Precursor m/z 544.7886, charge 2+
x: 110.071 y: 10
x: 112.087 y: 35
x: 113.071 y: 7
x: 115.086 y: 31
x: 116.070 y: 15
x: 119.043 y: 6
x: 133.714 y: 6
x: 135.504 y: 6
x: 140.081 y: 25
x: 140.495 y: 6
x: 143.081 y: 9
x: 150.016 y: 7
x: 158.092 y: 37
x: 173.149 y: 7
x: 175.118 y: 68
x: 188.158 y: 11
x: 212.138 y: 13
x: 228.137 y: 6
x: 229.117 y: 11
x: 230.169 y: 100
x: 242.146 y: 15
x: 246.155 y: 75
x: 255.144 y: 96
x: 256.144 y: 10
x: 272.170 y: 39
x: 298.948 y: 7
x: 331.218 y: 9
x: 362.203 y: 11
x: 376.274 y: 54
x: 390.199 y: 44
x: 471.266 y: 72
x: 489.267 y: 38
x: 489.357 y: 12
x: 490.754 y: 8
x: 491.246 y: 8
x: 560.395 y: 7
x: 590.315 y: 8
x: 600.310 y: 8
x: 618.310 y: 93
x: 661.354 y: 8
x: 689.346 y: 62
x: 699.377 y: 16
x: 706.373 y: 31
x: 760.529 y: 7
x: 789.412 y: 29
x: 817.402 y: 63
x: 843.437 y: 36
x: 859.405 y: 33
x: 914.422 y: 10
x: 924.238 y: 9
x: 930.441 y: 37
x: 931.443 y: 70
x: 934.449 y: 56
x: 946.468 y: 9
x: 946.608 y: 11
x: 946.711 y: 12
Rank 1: [+229.1629]-C[+57.0215]VEAQPR (99%)
Elemental formula: C42[13C]4H78N13[15N]O14S | Calculated mass: 1087.5647 Da | Share of listed intensity explained: 55% | Bonds covered: 6 of 6 | Source protein: Uncharacterized protein (CHLRE_12g511300v5, A0A2K3D2J5) | Residues: 113-119 | Order taken from the database: none
Peak identities: R-NH3 immonium at 112.09, y_1-NH3 at 158.09, y_1 at 175.12, internal VE at 229.12, tag ion at 230.17, y_2-NH3 at 255.14, y_2 at 272.17, a_1 at 362.20, b_1 at 390.20, y_4 at 471.27, b_2 at 489.27, a_3 at 590.32, y_5 at 600.31, b_3 at 618.31, a_4 at 661.35, b_4 at 689.35, y_6 at 699.38, a_5 at 789.41, b_5 at 817.40

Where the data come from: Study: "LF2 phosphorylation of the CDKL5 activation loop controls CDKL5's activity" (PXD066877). The sample was obtained from Chlamydomonas reinhardtii. Sample conditions: method: TMT 6-plex, Q Exactive Plus. Cleavage enzyme: trypsin. How were the ions fragmented? By HCD.